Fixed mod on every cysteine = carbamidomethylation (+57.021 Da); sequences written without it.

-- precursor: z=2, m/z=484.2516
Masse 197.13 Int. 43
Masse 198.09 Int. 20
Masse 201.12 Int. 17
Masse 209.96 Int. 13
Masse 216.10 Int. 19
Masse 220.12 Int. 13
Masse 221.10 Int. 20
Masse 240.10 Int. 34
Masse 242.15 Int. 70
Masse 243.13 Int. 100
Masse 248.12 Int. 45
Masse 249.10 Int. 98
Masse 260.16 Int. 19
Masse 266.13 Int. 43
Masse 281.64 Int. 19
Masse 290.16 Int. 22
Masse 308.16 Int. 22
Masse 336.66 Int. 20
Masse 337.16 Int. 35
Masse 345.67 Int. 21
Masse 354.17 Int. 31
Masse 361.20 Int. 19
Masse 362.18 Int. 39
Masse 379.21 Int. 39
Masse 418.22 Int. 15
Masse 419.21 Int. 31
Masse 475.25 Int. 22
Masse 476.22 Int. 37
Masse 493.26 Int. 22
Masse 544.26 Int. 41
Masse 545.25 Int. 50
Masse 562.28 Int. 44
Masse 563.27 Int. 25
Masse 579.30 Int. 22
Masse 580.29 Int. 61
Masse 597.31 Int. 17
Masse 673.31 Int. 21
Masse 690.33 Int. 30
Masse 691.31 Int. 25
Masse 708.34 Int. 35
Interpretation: QHLGGSQQL
Assignment confidence: near certain, 98%
Also possible: -
Modified residues: none
Formula: C40H66N14O14
Intensity explained: 68%
Protein's organism: Homo sapiens
Order not fixed by the main ion series: Q1-H2, Q8-L9
Peak identities:
* 198.09 = int. SQ-H2O
* 216.10 = int. SQ
* 242.15 = y2-H2O
* 243.13 = y2-NH3
* 248.12 = b2-H2O
* 249.10 = b2-NH3
* 260.16 = y2
* 266.13 = b2
* 281.64 = b6-H2O(2+)
* 345.67 = b7-H2O(2+)
* 361.20 = b3-H2O
* 362.18 = b3-NH3
* 379.21 = b3
* 418.22 = b4-H2O
* 419.21 = b4-NH3
* 475.25 = y4
* 476.22 = b5-NH3
* 493.26 = b5
* 562.28 = b6-H2O
* 563.27 = b6-NH3
* 580.29 = b6
* 690.33 = b7-H2O
* 691.31 = b7-NH3
* 708.34 = b7

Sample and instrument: Source organism: Homo sapiens. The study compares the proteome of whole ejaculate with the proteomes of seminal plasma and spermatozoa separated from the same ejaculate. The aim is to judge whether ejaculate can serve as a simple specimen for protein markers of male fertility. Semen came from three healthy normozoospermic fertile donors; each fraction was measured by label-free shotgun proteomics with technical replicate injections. Experimental condition: material: whole ejaculate; clinical group: healthy normozoospermic fertile. Protein digestion was performed with trypsin. MS instrument: Q Exactive HF.